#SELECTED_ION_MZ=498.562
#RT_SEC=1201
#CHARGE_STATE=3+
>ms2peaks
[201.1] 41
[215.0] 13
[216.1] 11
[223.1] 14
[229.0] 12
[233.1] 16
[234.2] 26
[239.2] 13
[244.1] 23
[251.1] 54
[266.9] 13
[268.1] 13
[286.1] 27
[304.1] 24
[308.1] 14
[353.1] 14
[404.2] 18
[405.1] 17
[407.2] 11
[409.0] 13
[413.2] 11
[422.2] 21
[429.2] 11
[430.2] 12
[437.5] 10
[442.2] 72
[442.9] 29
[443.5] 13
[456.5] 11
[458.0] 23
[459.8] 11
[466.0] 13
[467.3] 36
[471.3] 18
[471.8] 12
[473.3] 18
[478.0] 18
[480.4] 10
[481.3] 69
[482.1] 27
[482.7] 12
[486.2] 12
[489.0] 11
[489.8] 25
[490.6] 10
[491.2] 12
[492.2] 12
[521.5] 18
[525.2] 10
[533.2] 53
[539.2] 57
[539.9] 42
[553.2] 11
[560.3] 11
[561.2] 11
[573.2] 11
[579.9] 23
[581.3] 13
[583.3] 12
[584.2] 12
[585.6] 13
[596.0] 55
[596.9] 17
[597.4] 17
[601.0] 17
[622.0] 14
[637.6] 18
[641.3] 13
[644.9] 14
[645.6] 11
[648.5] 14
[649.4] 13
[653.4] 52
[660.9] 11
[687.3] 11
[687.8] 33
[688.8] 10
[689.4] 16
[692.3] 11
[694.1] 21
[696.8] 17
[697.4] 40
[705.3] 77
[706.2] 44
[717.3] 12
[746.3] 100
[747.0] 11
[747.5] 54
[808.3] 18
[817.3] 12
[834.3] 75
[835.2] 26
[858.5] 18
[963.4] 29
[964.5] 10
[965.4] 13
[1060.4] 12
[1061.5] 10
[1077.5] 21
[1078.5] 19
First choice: TSDLNEEGDERTK (confidence 0.99)
Mods: none
Formula: C58H96N18O28
Monoisotopic mass: 1492.6641 Da
Share of listed intensity explained: 29%
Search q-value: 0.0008
Measured neutral mass: 1492.664 Da
Specificity: one end was not made by the enzyme
Stretches of unproven order: G8-D9, R11-K13
Fragment annotation: 304.1: b3; 353.1: y6++; 404.2: y3; 481.3: b9++; 533.2: y4; 539.2: y9++; 596.0: y10++; 653.4: y11++; 696.8: y12++; 705.3: y6; 706.2: y6 M+1; 834.3: y7; 835.2: y7 M+1; 963.4: y8; 964.5: y8 M+1; 1077.5: y9

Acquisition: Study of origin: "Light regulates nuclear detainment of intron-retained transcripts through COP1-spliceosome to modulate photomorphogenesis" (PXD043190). The specimen is from Arabidopsis thaliana. Recorded for this sample: genotype: DCS5 overexpression (YFP tag); treatment: immunoprecipitation bait DCS5 (YFP tag). Protein digestion was performed with trypsin. Acquired on Orbitrap Fusion with HCD. Low-resolution MS/MS; allow 0.5 m/z on fragment masses.